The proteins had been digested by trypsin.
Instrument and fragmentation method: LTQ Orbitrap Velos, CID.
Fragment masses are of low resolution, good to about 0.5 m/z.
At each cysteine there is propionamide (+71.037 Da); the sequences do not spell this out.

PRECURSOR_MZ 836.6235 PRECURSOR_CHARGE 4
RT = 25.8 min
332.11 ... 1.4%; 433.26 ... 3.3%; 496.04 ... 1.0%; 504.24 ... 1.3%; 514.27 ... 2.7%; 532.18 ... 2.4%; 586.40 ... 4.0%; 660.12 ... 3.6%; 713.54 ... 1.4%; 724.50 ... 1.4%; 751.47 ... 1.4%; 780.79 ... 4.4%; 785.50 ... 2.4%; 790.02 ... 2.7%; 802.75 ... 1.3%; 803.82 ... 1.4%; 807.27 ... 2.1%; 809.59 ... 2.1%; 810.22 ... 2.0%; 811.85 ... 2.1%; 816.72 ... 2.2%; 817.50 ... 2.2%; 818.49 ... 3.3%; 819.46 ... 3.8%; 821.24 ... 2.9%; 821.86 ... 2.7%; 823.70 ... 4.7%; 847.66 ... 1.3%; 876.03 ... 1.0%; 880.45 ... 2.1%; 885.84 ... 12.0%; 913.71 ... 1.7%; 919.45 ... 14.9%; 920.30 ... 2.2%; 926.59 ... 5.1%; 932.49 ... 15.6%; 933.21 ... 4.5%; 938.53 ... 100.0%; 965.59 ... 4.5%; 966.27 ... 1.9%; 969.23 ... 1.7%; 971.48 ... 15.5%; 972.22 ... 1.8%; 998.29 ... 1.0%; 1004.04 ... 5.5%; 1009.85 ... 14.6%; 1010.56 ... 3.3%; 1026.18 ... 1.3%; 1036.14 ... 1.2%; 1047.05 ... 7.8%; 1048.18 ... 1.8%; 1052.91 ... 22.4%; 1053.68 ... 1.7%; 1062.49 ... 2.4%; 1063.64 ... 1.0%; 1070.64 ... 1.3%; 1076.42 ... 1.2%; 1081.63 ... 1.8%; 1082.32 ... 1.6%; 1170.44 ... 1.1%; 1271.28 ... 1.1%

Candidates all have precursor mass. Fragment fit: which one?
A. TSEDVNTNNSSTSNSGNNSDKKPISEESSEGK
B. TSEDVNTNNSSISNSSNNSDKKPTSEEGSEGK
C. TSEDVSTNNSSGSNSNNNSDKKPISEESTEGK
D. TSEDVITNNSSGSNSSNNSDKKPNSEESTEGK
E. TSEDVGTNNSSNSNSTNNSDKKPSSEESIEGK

Answer: E (TSEDVGTNNSSNSNSTNNSDKKPSSEESIEGK). b and y ions matched: 14 for A, 15 for B, 12 for C, 13 for D and 25 for E.

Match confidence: confident
Peak identities:
y9+ 965.59
y10+ 1062.49
y12++ 660.12
y25+++ 885.84
y26+++ 919.45
y27+++ 938.53
y28+++ 971.48
y29+++ 1009.85
y30+++ 1052.91
b4+ 433.26
b5+ 532.18
b5-H2O+ 514.27
y10+ isotope 1063.64